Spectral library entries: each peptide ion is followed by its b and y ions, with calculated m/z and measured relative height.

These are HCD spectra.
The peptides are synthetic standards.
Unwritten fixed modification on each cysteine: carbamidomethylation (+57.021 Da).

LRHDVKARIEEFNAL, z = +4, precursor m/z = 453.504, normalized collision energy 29
132.102 100 y1
203.139 25 y2
261.643 15 b4^2
270.192 5 b2
311.177 7 b5^2
375.224 4 b6^2
406.907 5 b10^3
407.251 7 b3
410.743 2 b7^2
449.921 68 b11^3
488.794 4 b8^2
498.944 53 b12^3
522.278 92 b4
536.958 83 b13^3
560.637 18 b14^3
609.857 10 b10^2
621.347 11 b5
674.378 79 b11^2
747.912 95 b12^2
804.934 100 b13^2

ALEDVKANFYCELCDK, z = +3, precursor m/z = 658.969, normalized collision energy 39
147.113 38 y1
185.128 62 b2
262.140 43 y2
422.170 100 y3
429.198 9 b4
528.266 8 b5
535.254 56 y4
664.297 29 y5
724.321 7 y11^2
727.398 4 b7
824.328 51 y6
841.441 7 b8
895.890 2 y14^2
987.391 24 y7
1134.459 10 y8
1248.502 11 y9
1319.539 13 y10
1447.634 3 y11

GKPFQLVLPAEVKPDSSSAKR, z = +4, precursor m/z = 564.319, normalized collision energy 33
152.111 1 y2^2
175.119 11 y1
186.124 17 b2
279.655 1 b5^2
318.177 3 y6^2
336.197 4 b6^2
374.251 1 y3
385.732 2 b7^2
424.217 8 y8^2
457.912 65 y13^3
461.283 3 y4
488.265 10 y9^2
495.607 4 y14^3
526.319 2 b10^2
537.799 7 y10^2
548.315 3 y5
558.303 9 b5
602.320 11 y11^2
635.347 10 y6
637.839 21 y12^2
671.388 20 b6
686.365 100 y13^2
690.385 2 y19^3
742.907 16 y14^2
770.456 24 b7
792.441 4 y15^2
847.427 52 y8
848.983 2 y16^2
883.540 9 b8
975.522 10 y9
976.528 5 b19^2
1074.590 3 y10
1203.633 2 y11

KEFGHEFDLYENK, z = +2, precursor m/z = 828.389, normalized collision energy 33
147.113 35 y1
258.145 9 b2
261.156 100 y2
390.198 31 y3
405.213 10 b3
462.235 7 b4
495.719 32 b8^2
552.261 20 b9^2
553.262 27 y4
597.775 11 y9^2
599.294 26 b5
626.286 6 y10^2
633.793 11 b10^2
666.346 26 y5
698.314 9 b11^2
699.820 18 y11^2
728.336 23 b6
755.336 12 b12^2
764.341 10 y12^2
781.373 13 y6
875.405 12 b7
928.441 19 y7
990.432 40 b8
1057.484 22 y8
1103.516 36 b9
1194.543 11 y9
1251.564 14 y10
1266.579 26 b10
1395.622 27 b11
1398.632 13 y11
1509.664 8 b12
1527.675 6 y12

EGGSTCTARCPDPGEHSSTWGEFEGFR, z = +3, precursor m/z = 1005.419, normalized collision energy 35
175.119 12 y1
379.209 18 y3
655.320 10 y5
720.321 14 y12^2
764.288 2 b8
784.362 4 y6
784.842 2 y13^2
813.353 3 y14^2
841.384 25 y7
856.841 4 b16^2
861.879 53 y15^2
900.357 3 b17^2
920.389 5 b9
1027.463 20 y8
1080.420 5 b10
1128.511 14 y9
1215.543 28 y10
1292.499 100 b12
1302.575 36 y11
1439.634 8 y12
1446.574 4 b14
1575.616 8 b15
1722.751 4 y15

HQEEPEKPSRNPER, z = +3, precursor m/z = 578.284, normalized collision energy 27
175.119 11 y1
266.125 26 b2
492.273 56 y8^2
524.210 15 b4
605.320 31 y10^2
669.842 15 y11^2
734.363 100 y12^2
750.305 24 b6
779.866 17 b13^2
798.392 98 y13^2

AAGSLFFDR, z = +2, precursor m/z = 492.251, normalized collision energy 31
143.081 34 b2
175.119 22 y1
200.103 10 b3
287.135 7 b4
290.146 6 y2
292.645 1 y4^2
349.187 3 y5^2
400.219 1 b5
437.214 29 y3
584.283 81 y4
697.367 34 y5
784.399 19 y6
841.420 100 y7
912.457 11 y8

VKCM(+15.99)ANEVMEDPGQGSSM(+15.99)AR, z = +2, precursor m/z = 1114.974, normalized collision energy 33
175.119 3 y1
228.171 2 b2
246.156 3 y2
388.201 10 b3
606.274 3 b5
624.277 9 y6
849.359 4 b7
906.410 100 y9
948.428 4 b8
1021.437 19 y10
1079.468 3 b9
1150.479 5 y11
1281.520 18 y12
1323.538 24 b11
1380.588 9 y13